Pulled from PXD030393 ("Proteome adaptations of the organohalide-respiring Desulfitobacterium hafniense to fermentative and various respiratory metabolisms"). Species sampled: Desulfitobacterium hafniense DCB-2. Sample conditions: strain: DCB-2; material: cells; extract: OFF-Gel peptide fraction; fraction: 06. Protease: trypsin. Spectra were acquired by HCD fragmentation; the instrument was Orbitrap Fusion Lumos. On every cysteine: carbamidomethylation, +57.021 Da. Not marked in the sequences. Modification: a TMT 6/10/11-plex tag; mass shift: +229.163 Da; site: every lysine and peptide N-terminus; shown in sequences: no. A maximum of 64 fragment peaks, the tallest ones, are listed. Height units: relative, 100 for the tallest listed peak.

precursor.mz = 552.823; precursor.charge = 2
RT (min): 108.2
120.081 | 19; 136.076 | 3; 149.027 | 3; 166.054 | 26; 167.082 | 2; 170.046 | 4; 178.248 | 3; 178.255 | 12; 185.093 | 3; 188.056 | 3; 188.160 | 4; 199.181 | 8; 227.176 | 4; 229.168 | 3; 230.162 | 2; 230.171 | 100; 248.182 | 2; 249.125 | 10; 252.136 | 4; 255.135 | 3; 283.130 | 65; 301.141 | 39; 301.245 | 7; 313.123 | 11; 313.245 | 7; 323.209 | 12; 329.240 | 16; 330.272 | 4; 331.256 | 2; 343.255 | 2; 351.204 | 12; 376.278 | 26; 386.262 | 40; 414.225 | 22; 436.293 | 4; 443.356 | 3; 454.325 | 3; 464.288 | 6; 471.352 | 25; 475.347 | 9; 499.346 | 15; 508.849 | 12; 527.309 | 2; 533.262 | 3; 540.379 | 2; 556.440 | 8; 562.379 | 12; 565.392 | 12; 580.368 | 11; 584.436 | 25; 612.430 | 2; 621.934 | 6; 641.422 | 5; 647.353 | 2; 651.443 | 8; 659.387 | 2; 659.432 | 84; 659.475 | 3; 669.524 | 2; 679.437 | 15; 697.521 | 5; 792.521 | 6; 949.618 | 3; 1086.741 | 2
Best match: VPPGVLFM(+15.99), likely, 75%; else something unlisted, long shot, 25%
Ion assignments: cleaved tag at 230.17; y1 at 166.05; imm F at 120.08; b1 at 329.24; b5 at 679.44; b4 at 580.37; y2 at 313.12; y2-64 at 249.13; a5 at 651.44; a1 at 301.25; b6 at 792.52